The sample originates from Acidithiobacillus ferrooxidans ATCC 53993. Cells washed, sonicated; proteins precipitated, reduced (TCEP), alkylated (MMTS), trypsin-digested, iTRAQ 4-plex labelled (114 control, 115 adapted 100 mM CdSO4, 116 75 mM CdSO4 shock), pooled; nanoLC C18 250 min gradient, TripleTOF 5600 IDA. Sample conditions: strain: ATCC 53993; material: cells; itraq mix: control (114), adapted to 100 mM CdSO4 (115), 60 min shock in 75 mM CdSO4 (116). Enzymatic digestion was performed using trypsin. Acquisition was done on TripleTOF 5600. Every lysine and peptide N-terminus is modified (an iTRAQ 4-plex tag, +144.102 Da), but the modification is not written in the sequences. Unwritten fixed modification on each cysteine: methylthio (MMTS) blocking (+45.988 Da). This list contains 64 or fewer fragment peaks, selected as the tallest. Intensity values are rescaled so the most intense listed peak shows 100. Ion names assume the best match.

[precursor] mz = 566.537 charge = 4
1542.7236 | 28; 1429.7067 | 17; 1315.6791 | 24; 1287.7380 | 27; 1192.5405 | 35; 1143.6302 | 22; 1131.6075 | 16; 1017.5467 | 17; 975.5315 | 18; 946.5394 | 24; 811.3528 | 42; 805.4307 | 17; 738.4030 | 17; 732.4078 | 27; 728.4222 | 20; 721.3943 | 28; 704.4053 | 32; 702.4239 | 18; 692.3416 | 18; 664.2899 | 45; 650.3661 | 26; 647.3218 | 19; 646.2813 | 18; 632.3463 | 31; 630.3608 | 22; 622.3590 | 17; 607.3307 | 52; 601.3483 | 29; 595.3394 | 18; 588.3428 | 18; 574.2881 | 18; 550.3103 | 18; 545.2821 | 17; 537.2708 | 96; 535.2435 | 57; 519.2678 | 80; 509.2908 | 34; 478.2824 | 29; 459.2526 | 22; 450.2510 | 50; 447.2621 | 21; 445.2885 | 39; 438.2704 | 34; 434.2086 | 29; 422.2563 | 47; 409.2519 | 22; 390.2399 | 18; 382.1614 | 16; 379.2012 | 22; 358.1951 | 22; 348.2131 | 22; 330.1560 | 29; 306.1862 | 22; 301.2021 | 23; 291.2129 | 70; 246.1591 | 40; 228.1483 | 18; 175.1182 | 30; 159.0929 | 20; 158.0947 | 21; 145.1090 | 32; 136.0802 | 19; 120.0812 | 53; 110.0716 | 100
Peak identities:
immonium H 110.07
immonium F 120.08
tag ion 145.11
y(1)-NH3 158.09
y(1) 175.12
b(1) 246.16
a(3) 422.26
b(3) 450.25
b(4)-H2O 519.27
y(5) 535.24
b(4) 537.27
b(5)-H2O 632.35
y(6)-H2O 646.28
b(5) 650.37
y(6) 664.29
b(6) 721.39
y(7) 811.35
y(10) 1192.54
y(13) 1542.72
Assignment: TGFSLAPPRPFHFETSGDR
Confidence in the match: confident
Chemical formula: C100[13C]3H151N28[15N]O29
Monoisotopic mass: 2262.1303 Da
Intensity explained: 44%
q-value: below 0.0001
Source protein: Sulfite reductase [NADPH] hemoprotein beta-component (cysI, B5EQW2)
Position in protein: 319-337
Organism: Acidithiobacillus ferrooxidans
Measured neutral mass: 2262.119 Da